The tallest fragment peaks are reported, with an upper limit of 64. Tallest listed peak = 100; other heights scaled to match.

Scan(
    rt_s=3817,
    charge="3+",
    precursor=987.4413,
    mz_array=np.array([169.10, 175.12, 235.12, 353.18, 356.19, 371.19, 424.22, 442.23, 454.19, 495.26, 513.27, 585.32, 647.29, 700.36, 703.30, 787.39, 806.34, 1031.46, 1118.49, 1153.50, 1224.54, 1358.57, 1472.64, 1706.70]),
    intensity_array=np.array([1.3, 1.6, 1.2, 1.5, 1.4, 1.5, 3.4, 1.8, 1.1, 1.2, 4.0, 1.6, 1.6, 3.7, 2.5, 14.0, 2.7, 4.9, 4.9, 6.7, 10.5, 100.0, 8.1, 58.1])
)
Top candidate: APTTAAAAAAAEEQPHNPDDEDSPEALDR
Confidence: probable
Modified residues: none
Formula: C121H186N36O51
Precursor mass error: -1.6 ppm
Cleavages seen: 11 of 28
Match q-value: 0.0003
From protein: Urea active transporter (CHLRE_17g703800v5, A0A2K3CP57)
Position in protein: 542-570
Taxon: Chlamydomonas reinhardtii
Measured neutral mass: 2959.302 Da
Interpreted peaks: 175.12 = y1, 700.36 = y6, 787.39 = y7, 1031.46 = y9, 1358.57 = y12, 1706.70 = y15, 1153.50 = y21++, 1224.54 = y23++, 169.10 = b2, 371.19 = b4, 442.23 = b5, 513.27 = b6, 353.18 = b4-H2O, 424.22 = b5-H2O, 495.26 = b6-H2O, 235.12 = int PH

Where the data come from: Sample species: Chlamydomonas reinhardtii. Sample details: material: isolated lipid droplets; treatment: nitrogen starvation; genotype: abhd1-2 knockout. Proteins were subjected to digestion with trypsin. Acquisition was done on Q Exactive HF.